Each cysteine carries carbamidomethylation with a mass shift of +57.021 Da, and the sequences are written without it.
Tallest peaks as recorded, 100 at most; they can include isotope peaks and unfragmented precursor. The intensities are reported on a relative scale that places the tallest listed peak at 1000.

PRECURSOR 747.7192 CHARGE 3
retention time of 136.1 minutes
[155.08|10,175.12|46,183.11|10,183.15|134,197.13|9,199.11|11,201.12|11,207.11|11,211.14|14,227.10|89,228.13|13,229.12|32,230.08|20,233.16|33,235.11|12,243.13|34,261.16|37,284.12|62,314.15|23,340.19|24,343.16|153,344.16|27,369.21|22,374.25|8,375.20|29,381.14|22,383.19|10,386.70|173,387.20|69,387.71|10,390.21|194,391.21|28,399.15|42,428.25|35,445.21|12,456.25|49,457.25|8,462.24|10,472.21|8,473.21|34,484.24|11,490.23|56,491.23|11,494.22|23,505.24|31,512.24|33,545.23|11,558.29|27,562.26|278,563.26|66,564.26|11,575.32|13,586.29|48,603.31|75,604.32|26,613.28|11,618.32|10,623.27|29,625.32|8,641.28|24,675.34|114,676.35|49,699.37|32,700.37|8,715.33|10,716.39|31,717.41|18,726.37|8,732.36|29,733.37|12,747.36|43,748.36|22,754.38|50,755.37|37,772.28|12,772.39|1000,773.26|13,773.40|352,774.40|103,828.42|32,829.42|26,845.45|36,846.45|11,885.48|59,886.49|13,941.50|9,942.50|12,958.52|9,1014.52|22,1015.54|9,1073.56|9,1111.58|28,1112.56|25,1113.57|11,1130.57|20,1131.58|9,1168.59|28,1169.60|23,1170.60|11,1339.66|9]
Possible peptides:
1. IDNLFIELDGPEIPIGDGSAR (confident)
Mods: none; Elemental formula: C99H157N25O34; Explained intensity: 87%; Cleavages seen: 17 of 20; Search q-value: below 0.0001; Protein match: UDP-3-O-acyl-N-acetylglucosamine deacetylase (lpxC, Q6MKC0); Protein positions: 88-108
Identified fragments: 175.12 y1 +R, 390.21 y4 +GSA, 505.24 y5 +D, 562.26 y6 +G, 675.34 y7 +I, 772.39 y8 +P, 386.70 y8++, 885.48 y9 +I, 1014.52 y10 +E, 1111.58 y11 +P, 1168.59 y12 +G, 229.12 b2 +ID, 343.16 b3 +N, 456.25 b4 +L, 603.31 b5 +F, 716.39 b6 +I, 845.45 b7 +E, 958.52 b8 +L, 1073.56 b9 +D, 1130.57 b10 +G, 545.23 y6-NH3, 754.38 y8-H2O, 586.29 b5-NH3, 699.37 b6-NH3, 828.42 b7-NH3, 941.50 b8-NH3, 1112.56 b10-H2O, 201.12 a2, 428.25 a4, 575.32 a5, 155.08 internal GP, 183.15 internal IP-CO, 199.11 internal PE-CO, 211.14 internal IP, 227.10 internal PE, 228.13 internal NL, 230.08 internal DN, 233.16 internal LF-CO, 243.13 internal IE, 261.16 internal LF, 284.12 internal GPE, 340.19 internal PEI, 374.25 internal LFI, 375.20 internal NLF, 383.19 internal LDGP, 399.15 internal DGPE, 490.23 internal DNLF, 344.16 b3 iso1, 387.20 y8++ iso1, 387.71 y8++ iso2, 391.21 y4 iso1, 457.25 b4 iso1, 491.23 internal DNLF iso1, 563.26 y6 iso1, 564.26 y6 iso2, 604.32 b5 iso1, 700.37 b6-NH3 iso1, 755.37 y8-H2O iso1, 773.40 y8 iso1, 774.40 y8 iso2, 829.42 b7-NH3 iso1, 846.45 b7 iso1, 886.49 y9 iso1, 1113.57 b10-H2O iso1, 1131.58 b10 iso1

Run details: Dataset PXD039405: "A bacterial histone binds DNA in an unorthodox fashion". The sample: organism: Bdellovibrio bacteriovorus; material: cells; extract: whole cell extract; method: Q Exactive, HCD, 120 min gradient. Enzymatic digestion was performed using trypsin. Ion dissociation was performed by HCD.